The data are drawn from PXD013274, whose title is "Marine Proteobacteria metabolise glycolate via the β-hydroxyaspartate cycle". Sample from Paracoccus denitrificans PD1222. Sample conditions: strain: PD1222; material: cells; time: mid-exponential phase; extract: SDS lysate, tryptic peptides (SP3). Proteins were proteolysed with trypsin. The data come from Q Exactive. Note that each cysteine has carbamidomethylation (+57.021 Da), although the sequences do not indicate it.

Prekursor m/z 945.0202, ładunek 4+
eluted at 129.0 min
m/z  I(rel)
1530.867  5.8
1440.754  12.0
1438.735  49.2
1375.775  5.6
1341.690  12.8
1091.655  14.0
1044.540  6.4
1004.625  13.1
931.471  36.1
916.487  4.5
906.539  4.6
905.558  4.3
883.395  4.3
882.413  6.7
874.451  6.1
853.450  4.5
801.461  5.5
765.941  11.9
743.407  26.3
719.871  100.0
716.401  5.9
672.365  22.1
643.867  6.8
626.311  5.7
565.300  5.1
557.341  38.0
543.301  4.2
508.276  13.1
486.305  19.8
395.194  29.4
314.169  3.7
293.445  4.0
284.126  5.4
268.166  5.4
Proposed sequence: VTPARPGLIVSPADGVVSLIEPAVPPAELGMADAPLTR (0.90)
PTMs: none
Theoretical neutral mass: 3776.0546 Da
Precursor error: -0.8 ppm
Explained intensity: 87%
Cleavages seen: 15 of 37
Protein: Phosphatidylserine decarboxylase proenzyme (psd, A1BB59)
Position in protein: 57-94
Order not shown by the fragments: V1-I9, P12-G15, V17-E21, P22-V24, P26-E28, P35-R38
Peak labels: int PGL (268.166), int PAD (284.126), int AEL (314.169), int PPAE (395.194), y4 (486.305), int PPAEL (508.276), y5 (557.341), int PPAELG (565.300), y6 (672.365), b15^2 (716.401), y14^2 (719.871), y7 (743.407), b16^2 (765.941), y17^2 (853.450), y8 (874.451), b9 (905.558), y9 (931.471), b10 (1004.625), y10 (1044.540), b11 (1091.655), y13 (1341.690), y14 (1438.735), b16 (1530.867)